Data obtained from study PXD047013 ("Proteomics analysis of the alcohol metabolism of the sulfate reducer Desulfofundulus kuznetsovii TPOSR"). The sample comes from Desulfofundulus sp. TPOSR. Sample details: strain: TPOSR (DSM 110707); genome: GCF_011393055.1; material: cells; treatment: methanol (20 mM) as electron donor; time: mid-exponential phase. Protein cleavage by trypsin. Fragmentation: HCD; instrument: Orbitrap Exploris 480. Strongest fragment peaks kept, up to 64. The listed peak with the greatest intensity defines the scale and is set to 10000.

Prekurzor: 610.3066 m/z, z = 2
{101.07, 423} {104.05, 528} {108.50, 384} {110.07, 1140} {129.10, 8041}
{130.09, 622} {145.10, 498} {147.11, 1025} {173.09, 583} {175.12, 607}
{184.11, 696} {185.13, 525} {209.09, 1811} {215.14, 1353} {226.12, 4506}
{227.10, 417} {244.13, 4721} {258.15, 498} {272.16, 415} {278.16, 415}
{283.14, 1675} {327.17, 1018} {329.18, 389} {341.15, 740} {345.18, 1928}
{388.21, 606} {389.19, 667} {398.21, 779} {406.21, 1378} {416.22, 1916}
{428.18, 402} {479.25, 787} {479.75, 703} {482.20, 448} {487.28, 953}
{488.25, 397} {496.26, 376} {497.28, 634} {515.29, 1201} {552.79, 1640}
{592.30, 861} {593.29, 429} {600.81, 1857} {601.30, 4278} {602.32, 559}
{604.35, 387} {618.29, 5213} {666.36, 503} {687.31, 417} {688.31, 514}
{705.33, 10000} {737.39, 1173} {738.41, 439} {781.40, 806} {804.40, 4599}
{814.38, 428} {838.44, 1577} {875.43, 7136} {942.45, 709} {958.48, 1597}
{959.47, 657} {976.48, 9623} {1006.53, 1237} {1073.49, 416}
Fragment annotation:
y1	147.11
y2	278.16
y3	406.21
y5	618.29
y6	705.33
y7	804.40
y8	875.43
y9	976.48
y10++	552.79
b2	244.13
b3	345.18
b4	416.22
b5	515.29
b5++	258.15
b6	602.32
b9	942.45
b10	1073.49
y1-H2O	129.10
y1-NH3	130.09
y3-NH3	389.19
y6-H2O	687.31
y9-H2O	958.48
b2-H2O	226.12
b2-NH3	227.10
b3-H2O	327.17
b4-H2O	398.21
b5-H2O	497.28
precursor-H2O++	601.30
internal TA-CO	145.10
internal TA	173.09
internal TAV	272.16
internal PDQ	341.15
internal SPDQ	428.18
imm(Q)	101.07
imm(M)	104.05
Possible identities:
#1 DKTAVSPDQMK, probability 0.99
Modified residues: none; Formula: C50H86N14O19S; Monoisotopic mass: 1218.5914 Da; Explained intensity: 77%; Cleavages seen: 9 of 10; Source protein: Septum site-determining protein MinD (SAMN02745219_01489, A0A1M6FJB3); Residues: 93-103; Precursor neutral mass: 1218.599 Da